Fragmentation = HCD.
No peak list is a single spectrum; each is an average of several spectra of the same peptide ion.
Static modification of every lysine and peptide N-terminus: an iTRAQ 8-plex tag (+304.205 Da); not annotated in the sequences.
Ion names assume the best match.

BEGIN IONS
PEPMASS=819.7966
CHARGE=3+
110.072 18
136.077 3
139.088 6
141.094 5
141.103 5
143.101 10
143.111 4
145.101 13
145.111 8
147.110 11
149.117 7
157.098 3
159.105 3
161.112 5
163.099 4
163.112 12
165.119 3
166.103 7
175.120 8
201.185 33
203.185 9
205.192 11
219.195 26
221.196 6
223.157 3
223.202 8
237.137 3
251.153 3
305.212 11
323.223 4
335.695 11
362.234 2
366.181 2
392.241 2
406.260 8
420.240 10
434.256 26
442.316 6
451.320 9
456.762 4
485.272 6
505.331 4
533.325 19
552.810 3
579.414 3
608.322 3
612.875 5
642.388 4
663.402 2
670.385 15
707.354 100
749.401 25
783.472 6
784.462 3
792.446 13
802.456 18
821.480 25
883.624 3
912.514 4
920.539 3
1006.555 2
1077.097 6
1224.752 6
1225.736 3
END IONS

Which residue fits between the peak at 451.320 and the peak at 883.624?
The distance between the peaks is 432.304, which fits the residue mass of lysine (K) with an iTRAQ 8-plex tag, 432.300.

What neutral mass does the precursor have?
Neutral mass = 3 × (m/z − 1.00728) = 2456.368 Da.

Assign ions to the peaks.
451.320: y1
883.624: y2
442.316: y2^2+
1224.752: y5
612.875: y5^2+
663.402: y6^2+
434.256: b1
533.325: b2
670.385: b3
335.695: b3^2+
783.472: b4
392.241: b4^2+
912.514: b5
456.762: b5^2+
485.272: b6^2+
608.322: b8-18^2+
406.260: a1
505.331: a2
642.388: a3
110.072: immonium H
136.077: immonium Y
305.212: whole tag
784.462: b4 isotope
1225.736: y5 isotope

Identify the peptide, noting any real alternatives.
1) EVHIEGYTPEDKK | 99%

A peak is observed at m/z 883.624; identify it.
m/z 883.624 is labelled y2, which refers to the last 2 residues (KK), charge 1+.

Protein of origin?
Probable Fe(2+)-trafficking protein (yggX, P0A8P3), residues 79 to 91.

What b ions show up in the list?
b1, b2, b3, b4, b5 and b6.